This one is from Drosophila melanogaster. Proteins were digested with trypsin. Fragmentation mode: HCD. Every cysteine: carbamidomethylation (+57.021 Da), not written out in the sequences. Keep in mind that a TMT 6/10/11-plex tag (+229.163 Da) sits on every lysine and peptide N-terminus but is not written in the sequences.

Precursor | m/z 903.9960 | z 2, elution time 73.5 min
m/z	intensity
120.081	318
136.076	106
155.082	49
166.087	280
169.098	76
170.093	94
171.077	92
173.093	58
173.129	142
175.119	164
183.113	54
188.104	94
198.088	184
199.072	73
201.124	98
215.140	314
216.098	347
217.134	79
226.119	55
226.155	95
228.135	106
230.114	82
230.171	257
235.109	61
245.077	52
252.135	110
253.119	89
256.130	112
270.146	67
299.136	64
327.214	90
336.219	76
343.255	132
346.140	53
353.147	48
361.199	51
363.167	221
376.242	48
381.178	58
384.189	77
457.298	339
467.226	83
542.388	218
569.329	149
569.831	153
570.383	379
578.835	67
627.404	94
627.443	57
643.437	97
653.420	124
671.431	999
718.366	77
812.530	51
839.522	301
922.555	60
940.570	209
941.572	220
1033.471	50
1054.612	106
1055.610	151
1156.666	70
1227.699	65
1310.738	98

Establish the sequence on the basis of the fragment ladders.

The precursor sits at m/z 903.9960 with charge 2+, so the neutral mass is 1805.977 Da.

y fragments, read from the C-terminus, starting with one water and one proton (19.018):
y1 166.087: +147.069 = F
y2 253.119: +87.032 = S
y3 381.178: +128.059 = Q
Final y -> MH+: 1425.81 = a stretch of undetermined residues

Reading from the N-terminal end, the b series starts at a proton (1.007):
b1 343.255: +342.248 = L/I with the terminal +229.16
b2 457.298: +114.043 = N
b3 570.383: +113.085 = L/I
b4 671.431: +101.048 = T
b6 839.522: +168.091 = a gap that fits A + P (order open)
b7 940.570: +101.048 = T
b8 1054.612: +114.042 = N

Joining the ladders at b 1054.612 and y 381.178: 372.20 = a stretch of undetermined residues

Together the steps give LNLT<gap 168.091>TN<gap 372.20>QSF, with each open stretch written as its mass. Leu and Ile weigh the same, so both are written L.

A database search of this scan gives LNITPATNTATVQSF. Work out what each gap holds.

PA accounts for the 168.091 gap (calc. 168.090).
TATV accounts for the 372.20 gap (calc. 372.201).
Peptide mass: 1805.973 Da (calculated).

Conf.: 99%
Labelled peaks:
- imm. F, 120.081
- int(AT-H2O), 155.082
- y1, 166.087
- int(PA), 169.098
- int(AT), 173.093
- int(TV-CO), 173.129
- int(TV-H2O), 183.113
- int(TN-CO), 188.104
- int(TN-H2O), 198.088
- int(TV), 201.124
- int(IT), 215.140
- int(TN), 216.098
- int(NI), 228.135
- cleaved tag, 230.171
- y2-H2O, 235.109
- int(TPA-H2O), 252.135
- y2, 253.119
- int(TPA), 270.146
- b1, 343.255
- y3-H2O, 363.167
- y3, 381.178
- int(PATN), 384.189
- b2, 457.298
- a3, 542.388
- b3, 570.383
- a4, 643.437
- b4-H2O, 653.420
- b4, 671.431
- b6, 839.522
- b7-H2O, 922.555
- b7, 940.570
- b7 iso1, 941.572
- b8, 1054.612